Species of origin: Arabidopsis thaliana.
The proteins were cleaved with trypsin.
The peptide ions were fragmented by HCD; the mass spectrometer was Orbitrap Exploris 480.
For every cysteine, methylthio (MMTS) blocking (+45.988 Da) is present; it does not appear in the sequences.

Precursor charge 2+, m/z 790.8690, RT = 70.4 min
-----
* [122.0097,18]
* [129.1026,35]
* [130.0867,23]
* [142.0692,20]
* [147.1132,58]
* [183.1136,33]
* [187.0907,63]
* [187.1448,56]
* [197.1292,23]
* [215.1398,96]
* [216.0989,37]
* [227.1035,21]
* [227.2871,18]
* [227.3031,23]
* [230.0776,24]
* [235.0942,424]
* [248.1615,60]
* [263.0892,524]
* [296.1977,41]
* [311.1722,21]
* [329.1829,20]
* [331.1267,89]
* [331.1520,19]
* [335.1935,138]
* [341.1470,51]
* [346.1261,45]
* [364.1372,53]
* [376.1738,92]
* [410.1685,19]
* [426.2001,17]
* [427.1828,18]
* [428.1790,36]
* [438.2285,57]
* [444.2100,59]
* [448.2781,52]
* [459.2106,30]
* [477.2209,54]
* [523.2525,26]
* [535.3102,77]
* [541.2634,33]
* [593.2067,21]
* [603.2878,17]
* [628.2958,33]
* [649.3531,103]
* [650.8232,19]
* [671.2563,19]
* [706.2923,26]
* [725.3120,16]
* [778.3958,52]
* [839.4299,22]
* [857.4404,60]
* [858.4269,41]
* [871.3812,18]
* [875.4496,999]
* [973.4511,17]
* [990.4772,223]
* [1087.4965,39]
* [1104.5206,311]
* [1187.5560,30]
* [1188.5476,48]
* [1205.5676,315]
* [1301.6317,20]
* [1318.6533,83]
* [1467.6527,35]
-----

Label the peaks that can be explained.
129.1026 y1-H2O; 130.0867 y1-NH3; 147.1132 y1; 187.1448 int(LT-CO); 197.1292 int(LT-H2O); 215.1398 int(LT); 216.0989 int(TN); 227.1035 int(PE); 230.0776 int(ND); 235.0942 a2; 248.1615 y2; 263.0892 b2; 311.1722 int(LTN-H2O); 329.1829 int(LTN); 331.1267 int(TND); 335.1935 y3; 341.1470 int(PEN); 346.1261 int(CLT-H2O); 364.1372 int(CLT); 376.1738 b3; 428.1790 int(TNDP); 438.2285 y8++; 444.2100 int(LTND); 448.2781 y4; 459.2106 b4-H2O; 477.2209 b4; 535.3102 y5; 541.2634 int(PENSL); 603.2878 y11++; 628.2958 int(PENSLS); 649.3531 y6; 650.8232 y12-H2O++; 706.2923 b6; 778.3958 y7; 857.4404 y8-H2O; 858.4269 y8-NH3; 875.4496 y8; 973.4511 y9-NH3; 990.4772 y9; 1087.4965 y10-NH3; 1104.5206 y10; 1187.5560 y11-H2O; 1188.5476 y11-NH3; 1205.5676 y11; 1301.6317 y12-NH3; 1318.6533 y12; 1467.6527 y13

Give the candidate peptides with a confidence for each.
LCLTNDPENSLSTK, probability 0.99